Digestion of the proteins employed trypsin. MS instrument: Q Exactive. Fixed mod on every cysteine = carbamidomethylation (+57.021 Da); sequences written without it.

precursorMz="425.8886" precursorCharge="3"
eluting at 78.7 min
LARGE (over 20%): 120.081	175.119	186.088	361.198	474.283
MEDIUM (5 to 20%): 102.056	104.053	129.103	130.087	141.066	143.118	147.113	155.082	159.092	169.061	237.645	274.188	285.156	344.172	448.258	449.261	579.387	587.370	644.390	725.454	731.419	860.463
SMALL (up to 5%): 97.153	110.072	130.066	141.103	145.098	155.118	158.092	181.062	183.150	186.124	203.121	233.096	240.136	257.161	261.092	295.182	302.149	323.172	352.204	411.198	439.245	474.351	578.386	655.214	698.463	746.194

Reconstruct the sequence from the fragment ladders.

The precursor m/z of 425.8886 at charge 3+ translates to a neutral mass of 1274.644 Da.

The y series goes from the C-terminus, and its starting value is water plus a proton (19.018):
y1 175.119: +156.101 = R
y2 361.198: +186.079 = W
y3 474.283: +113.085 = L/I
y4 587.370: +113.087 = L/I
y5 644.390: +57.020 = G
y6 731.419: +87.029 = S
y7 860.463: +129.044 = E
Mass difference, last y ion to MH+: 415.19 = residues not identified by this step

b ladder from the N-terminus, baseline proton = 1.007:
b2 186.088: +185.081 = a gap that may be A + N, or G + Q (this step gives no order)
b3 285.156: +99.068 = V

Between the cleavages of b 285.156 and y 860.463, by the precursor mass: 131.04 = M

Result: [185.081 Da]VMESGLLWR, incomplete where a mass is shown. Leu and Ile weigh the same, so both are written L.

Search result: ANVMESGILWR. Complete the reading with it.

AN weighs 185.080, for the gap of 185.081.
Its calculated mass is 1274.644 Da, and the precursor gives 1274.644.

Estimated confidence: near certain
Peaks accounted for:
m/z 102.056: immonium E
m/z 104.053: immonium M
m/z 158.092: a2
m/z 159.092: immonium W
m/z 169.061: b2-NH3
m/z 175.119: y1
m/z 186.088: b2
m/z 233.096: int. ME-CO
m/z 237.645: y3++
m/z 257.161: a3
m/z 261.092: int. ME
m/z 285.156: b3
m/z 344.172: y2-NH3
m/z 361.198: y2
m/z 474.283: y3
m/z 587.370: y4
m/z 644.390: y5
m/z 731.419: y6
m/z 860.463: y7